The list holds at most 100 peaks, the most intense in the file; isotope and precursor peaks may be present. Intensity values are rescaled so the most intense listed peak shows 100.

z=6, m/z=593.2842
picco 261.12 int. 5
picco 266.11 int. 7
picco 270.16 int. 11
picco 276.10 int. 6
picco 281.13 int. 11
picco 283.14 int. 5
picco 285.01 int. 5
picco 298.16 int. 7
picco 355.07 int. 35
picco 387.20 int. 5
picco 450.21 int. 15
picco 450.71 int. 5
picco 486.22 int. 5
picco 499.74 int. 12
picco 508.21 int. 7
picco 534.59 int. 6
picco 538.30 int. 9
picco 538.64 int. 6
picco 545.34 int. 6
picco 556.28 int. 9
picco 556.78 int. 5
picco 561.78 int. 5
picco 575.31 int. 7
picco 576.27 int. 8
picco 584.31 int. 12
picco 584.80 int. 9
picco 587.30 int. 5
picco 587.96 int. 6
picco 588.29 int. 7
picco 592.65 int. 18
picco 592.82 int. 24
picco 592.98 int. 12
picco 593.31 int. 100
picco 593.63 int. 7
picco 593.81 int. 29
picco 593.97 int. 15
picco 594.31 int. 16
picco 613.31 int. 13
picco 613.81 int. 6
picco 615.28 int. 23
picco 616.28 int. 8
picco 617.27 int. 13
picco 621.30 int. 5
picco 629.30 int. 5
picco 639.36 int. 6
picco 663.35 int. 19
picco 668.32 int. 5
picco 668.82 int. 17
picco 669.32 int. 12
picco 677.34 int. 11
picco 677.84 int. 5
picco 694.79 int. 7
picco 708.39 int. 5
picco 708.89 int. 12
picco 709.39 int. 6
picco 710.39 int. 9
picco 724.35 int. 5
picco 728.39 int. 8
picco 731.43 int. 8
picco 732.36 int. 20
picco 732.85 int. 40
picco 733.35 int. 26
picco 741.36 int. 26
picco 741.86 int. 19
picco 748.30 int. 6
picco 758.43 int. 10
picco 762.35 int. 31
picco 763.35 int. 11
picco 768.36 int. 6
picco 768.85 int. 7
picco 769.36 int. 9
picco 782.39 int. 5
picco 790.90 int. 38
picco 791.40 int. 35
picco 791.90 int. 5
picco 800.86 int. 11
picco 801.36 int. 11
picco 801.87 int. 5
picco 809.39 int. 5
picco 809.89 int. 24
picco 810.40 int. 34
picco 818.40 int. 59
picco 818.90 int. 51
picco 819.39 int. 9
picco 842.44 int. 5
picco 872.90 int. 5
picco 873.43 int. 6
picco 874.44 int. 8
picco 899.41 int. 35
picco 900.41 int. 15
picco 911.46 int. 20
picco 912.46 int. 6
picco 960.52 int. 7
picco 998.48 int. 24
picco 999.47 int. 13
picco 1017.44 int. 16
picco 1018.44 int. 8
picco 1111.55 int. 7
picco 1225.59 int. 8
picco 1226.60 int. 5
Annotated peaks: y4+ (486.22); y5+ +M (617.27); y6+ +M (748.30); y9+ +PTA (1017.44); y15++ (872.90); b10++ (615.28); b13++ +KEN (800.86); b13++ M+1 (801.36); y9+ M+1 (1018.44)
Putative peptide: IVHHTSFEM(+15.99)MKENPLVNYTHLPTAMMDHSK (0.45); IVHHTSFEMM(+15.99)KENPLVNYTHLPTAMMDHSK (0.45)
The fragments leave the site open.
Organism: Mus musculus
Observed mass: 3553.662 Da

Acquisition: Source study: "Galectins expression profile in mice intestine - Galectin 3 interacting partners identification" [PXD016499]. Origin (species): Mus musculus. Jejunum enterocyte lysates (Triton X-100/NP40); lactose-agarose pull-down with on-bead trypsin/LysC digestion, or Gal3-His Ni-NTA pull-down, SDS-PAGE band, in-gel digestion, StageTip desalting; nanoLC-MS/MS on Q Exactive HF-X or Orbitrap Fusion. Conditions of this sample: strain: C57BL/6; material: jejunum enterocytes. Proteolysis: trypsin. Fragmented by HCD.